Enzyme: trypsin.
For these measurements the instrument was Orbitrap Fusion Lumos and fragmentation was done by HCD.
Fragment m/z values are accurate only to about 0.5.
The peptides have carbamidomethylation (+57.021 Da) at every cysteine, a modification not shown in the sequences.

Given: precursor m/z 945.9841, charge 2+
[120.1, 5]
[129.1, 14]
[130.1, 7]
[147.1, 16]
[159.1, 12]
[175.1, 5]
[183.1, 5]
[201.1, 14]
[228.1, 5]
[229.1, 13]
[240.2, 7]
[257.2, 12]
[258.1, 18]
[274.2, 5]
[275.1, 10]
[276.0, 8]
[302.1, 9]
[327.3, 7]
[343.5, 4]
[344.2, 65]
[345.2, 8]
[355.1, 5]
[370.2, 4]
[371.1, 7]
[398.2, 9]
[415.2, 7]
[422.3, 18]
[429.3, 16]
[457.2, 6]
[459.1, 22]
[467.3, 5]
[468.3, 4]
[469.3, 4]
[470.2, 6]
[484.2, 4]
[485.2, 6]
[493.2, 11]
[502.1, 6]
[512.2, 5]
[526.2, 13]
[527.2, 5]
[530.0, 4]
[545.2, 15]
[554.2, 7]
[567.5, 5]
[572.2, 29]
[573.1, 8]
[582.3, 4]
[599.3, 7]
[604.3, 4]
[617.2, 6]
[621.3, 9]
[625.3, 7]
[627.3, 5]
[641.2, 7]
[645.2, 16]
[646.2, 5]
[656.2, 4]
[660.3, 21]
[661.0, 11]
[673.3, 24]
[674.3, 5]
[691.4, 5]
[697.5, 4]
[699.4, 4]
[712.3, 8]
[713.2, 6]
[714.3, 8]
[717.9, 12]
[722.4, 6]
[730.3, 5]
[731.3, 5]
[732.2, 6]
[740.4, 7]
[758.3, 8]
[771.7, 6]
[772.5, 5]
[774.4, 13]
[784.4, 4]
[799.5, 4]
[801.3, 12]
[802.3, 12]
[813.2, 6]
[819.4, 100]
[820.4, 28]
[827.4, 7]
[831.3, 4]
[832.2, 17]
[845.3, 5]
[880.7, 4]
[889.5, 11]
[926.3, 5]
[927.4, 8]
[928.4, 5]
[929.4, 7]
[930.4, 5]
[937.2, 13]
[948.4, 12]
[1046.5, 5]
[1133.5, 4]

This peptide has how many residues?
A total of 16 residues.

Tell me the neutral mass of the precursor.
From (m/z − 1.00728) × 2 we get 1889.954 Da.

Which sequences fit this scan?
IDDIDWSVKPTQAFQK
Match probability: 99%
Other contenders: none

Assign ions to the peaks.
- 120.1: immonium F
- 129.1: y1-H2O
- 147.1: y1
- 159.1: immonium W
- 201.1: a2
- 229.1: b2
- 257.2: y2-H2O
- 258.1: y2-NH3
- 275.1: y2
- 344.2: b3
- 422.3: y3
- 429.3: a4
- 457.2: b4
- 493.2: y4
- 554.2: b5-H2O
- 572.2: b5
- 573.1: b5 isotope
- 621.3: y5
- 660.3: y11++
- 717.9: y12++
- 722.4: y6
- 730.3: a6
- 740.4: b6-H2O
- 758.3: b6
- 774.4: y13++
- 801.3: y7-H2O
- 819.4: y7
- 820.4: y7 isotope
- 827.4: b7-H2O
- 832.2: y14++
- 845.3: b7
- 889.5: y15++
- 937.2: p-H2O++